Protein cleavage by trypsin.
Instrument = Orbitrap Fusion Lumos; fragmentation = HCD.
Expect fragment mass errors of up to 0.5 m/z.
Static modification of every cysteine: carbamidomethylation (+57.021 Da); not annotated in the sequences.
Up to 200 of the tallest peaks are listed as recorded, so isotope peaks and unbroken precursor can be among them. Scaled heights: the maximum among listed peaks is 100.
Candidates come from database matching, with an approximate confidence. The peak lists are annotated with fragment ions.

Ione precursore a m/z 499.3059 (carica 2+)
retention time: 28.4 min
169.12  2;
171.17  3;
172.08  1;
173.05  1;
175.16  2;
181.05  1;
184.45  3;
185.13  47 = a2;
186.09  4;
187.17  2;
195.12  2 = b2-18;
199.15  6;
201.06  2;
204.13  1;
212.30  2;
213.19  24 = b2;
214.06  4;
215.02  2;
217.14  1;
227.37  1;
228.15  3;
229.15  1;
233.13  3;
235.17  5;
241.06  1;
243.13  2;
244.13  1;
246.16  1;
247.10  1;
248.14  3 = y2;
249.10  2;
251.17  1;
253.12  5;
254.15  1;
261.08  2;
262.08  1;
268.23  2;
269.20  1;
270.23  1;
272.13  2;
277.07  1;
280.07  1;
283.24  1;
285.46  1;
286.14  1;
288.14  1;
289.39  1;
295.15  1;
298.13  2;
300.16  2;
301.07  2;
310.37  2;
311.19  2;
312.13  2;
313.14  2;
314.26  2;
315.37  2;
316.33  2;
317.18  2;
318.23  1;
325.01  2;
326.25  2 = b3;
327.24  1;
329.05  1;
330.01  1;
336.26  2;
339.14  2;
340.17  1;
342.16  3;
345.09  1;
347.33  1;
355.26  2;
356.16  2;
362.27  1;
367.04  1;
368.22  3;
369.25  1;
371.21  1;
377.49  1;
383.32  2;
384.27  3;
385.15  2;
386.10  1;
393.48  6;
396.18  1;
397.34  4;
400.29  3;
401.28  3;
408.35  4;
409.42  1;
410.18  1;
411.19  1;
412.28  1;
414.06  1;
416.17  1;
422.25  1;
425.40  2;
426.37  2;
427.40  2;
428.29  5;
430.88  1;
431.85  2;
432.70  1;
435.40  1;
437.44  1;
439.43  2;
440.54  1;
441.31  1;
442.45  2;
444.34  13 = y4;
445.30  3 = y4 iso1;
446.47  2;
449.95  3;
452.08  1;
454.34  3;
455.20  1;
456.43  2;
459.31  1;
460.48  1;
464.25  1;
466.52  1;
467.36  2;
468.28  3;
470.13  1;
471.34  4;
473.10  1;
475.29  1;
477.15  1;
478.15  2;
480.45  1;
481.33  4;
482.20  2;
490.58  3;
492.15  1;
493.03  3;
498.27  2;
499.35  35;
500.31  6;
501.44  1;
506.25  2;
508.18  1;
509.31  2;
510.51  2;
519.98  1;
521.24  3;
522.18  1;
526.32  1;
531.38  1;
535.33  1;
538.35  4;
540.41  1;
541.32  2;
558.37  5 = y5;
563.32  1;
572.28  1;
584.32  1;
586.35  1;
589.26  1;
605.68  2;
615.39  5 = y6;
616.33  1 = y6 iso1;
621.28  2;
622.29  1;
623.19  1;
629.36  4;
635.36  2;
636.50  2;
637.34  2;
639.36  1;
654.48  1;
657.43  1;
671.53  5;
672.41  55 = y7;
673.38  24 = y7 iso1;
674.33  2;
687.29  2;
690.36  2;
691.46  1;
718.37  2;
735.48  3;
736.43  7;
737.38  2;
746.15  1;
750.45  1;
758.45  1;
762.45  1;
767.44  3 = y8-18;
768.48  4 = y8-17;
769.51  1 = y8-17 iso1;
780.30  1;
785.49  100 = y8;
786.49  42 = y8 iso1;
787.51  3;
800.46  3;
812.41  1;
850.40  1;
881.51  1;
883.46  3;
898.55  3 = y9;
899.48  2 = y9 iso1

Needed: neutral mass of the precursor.
996.597 Da; that is (m/z − 1.00728) times 2.

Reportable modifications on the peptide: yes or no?
No, none to report.

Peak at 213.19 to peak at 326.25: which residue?
They sit 113.06 apart, and that matches leucine or isoleucine (L/I) (residue mass 113.08).

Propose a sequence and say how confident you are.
{"VIIGGNPVTK": 0.99}

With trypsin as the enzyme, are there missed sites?
There are none.

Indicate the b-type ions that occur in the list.
b2 and b3.

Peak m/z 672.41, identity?
m/z 672.41 corresponds to y7, i.e. the last 7 residues (GGNPVTK), charge 1+.

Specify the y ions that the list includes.
y2, y4, y5, y6, y7, y8 and y9.